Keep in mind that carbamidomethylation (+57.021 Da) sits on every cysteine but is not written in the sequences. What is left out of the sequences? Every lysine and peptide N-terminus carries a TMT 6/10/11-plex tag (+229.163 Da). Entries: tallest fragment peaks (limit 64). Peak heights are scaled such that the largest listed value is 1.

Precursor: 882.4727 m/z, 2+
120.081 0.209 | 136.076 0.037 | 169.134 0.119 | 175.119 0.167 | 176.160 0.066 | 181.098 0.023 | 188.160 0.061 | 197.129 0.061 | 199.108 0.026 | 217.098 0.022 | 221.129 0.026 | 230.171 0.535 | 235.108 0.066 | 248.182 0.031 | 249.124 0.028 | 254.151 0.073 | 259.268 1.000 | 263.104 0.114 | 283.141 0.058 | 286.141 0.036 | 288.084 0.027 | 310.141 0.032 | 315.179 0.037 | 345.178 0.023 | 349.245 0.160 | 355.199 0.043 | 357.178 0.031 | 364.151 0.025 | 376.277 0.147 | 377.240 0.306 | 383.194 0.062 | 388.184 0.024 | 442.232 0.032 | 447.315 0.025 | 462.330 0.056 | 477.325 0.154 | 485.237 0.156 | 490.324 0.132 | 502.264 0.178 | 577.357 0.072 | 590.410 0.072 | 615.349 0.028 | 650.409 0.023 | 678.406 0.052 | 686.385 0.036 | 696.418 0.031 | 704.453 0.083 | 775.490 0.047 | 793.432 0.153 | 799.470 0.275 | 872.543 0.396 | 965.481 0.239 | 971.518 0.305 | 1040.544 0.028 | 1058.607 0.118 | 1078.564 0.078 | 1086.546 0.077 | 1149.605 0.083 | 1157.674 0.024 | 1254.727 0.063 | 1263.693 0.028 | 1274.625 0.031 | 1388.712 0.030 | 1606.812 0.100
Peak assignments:
y1	175.12
y4	502.26
y5	615.35
y6	686.39
y7	799.47
y9	971.52
y10	1086.55
y12	1274.63
b1	377.24
b2	490.32
b3	577.36
b4	678.41
b5	793.43
b7	965.48
b8	1078.56
b9	1149.61
y3-NH3	388.18
y4-NH3	485.24
a1	349.25
a2	462.33
a4	650.41
int(PT-H2O)	181.10
int(PT)	199.11
int(GDI)	286.14
int(N(+0.98)GD)	288.08
int(GDIA)	357.18
imm F	120.08
whole tag	230.17
Peptide matches:
1. FISTN(+0.98)GDIAIPTER (confidence 99%)
Calculated mass: 1762.9304 Da
Precursor mass error: +0.2 ppm
Explained intensity: 51%
Backbone bonds with an ion: 10 of 13

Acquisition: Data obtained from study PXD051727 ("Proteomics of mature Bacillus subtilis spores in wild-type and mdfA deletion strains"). The sample originates from Bacillus subtilis PY79. Conditions of this sample: strain: PY79; material: mature spores; extract: high pH reversed-phase peptide fraction; fraction: 3. Proteolytic enzyme: trypsin. Instrument used: Orbitrap Fusion.